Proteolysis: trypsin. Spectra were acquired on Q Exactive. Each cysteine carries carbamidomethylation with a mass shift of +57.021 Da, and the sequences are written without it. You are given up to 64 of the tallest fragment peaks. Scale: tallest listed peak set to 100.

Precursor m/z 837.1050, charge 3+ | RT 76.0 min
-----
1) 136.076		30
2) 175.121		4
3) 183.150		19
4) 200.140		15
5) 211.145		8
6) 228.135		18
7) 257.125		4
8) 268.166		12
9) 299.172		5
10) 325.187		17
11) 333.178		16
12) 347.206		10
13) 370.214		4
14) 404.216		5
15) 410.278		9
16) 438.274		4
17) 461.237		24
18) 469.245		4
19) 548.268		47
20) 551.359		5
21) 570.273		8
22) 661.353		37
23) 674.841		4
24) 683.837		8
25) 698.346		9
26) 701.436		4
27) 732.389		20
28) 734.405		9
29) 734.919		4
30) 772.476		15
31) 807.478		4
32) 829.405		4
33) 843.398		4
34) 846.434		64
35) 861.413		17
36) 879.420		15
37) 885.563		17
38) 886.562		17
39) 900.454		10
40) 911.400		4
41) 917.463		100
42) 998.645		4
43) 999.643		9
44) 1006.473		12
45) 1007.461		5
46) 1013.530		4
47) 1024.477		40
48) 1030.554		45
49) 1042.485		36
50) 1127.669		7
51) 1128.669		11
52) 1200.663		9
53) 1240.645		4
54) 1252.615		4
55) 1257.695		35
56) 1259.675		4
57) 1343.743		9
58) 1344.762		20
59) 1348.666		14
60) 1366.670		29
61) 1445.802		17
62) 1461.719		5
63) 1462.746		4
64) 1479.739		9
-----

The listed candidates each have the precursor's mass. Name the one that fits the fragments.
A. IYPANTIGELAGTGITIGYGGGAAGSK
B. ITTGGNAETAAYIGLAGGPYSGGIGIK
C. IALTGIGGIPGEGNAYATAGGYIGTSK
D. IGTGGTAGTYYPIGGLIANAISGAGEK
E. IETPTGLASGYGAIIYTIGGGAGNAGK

Answer: D

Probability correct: 99%
Fragment matches: immonium Y (136.076), internal PI-CO (183.150), internal PI (211.145), internal IGG (228.135), internal ANA (257.125), internal PIG (268.166), internal IAN (299.172), internal PIGG (325.187), y3 (333.178), y4 (404.216), internal PIGGL (438.274), y5 (461.237), b6-H2O (469.245), y6 (548.268), internal PIGGLI (551.359), y7 (661.353), b9-H2O (698.346), y8 (732.389), y16²⁺ (734.405), y9-NH3 (829.405), y9 (846.434), b10-H2O (861.413), b10 (879.420), y10-NH3 (900.454), y10 (917.463), y11-NH3 (1013.530), b11-H2O (1024.477), y11 (1030.554), b11 (1042.485), y13 (1200.663), y14-NH3 (1240.645), b13 (1252.615), y14 (1257.695), b15-H2O (1348.666), b15 (1366.670), b16-H2O (1461.719), b16 (1479.739)